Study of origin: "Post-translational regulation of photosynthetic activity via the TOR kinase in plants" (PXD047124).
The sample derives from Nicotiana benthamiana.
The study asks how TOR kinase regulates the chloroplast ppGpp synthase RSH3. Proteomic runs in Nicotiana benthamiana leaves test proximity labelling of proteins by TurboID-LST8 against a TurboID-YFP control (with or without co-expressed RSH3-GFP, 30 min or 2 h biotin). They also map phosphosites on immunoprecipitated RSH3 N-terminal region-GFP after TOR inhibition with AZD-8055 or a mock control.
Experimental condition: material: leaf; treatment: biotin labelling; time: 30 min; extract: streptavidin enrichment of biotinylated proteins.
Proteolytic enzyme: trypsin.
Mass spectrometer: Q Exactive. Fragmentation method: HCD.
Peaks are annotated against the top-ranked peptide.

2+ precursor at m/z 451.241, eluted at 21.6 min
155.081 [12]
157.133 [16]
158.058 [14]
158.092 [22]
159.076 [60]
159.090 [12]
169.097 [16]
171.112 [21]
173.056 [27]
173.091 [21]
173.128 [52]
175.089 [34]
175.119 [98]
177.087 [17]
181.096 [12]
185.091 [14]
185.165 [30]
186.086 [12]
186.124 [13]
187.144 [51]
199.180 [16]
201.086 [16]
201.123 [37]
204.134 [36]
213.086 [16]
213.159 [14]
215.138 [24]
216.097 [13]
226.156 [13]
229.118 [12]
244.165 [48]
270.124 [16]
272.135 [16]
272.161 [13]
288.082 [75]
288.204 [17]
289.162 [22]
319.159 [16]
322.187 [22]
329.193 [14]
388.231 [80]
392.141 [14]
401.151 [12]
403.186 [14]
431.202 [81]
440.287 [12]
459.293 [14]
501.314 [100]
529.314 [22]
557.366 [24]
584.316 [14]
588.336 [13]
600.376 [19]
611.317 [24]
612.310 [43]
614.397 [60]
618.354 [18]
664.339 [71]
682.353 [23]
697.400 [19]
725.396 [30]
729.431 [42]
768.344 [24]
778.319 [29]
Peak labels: y1 at 175.119, y2 at 289.162, y3 at 388.231, y4 at 501.314, y5 at 614.397, y6 at 729.431, b2 at 173.056, b3 at 288.082, y1-NH3 at 158.092, y2-NH3 at 272.135, int(LLVN) at 440.287
Proposed peptides:
1) DGDLLVNR: almost certain, 99%
Calculated mass: 900.4665 Da | Backbone bonds with an ion: 6 of 7 | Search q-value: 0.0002 | Order not fixed by the main ion series: D1-G2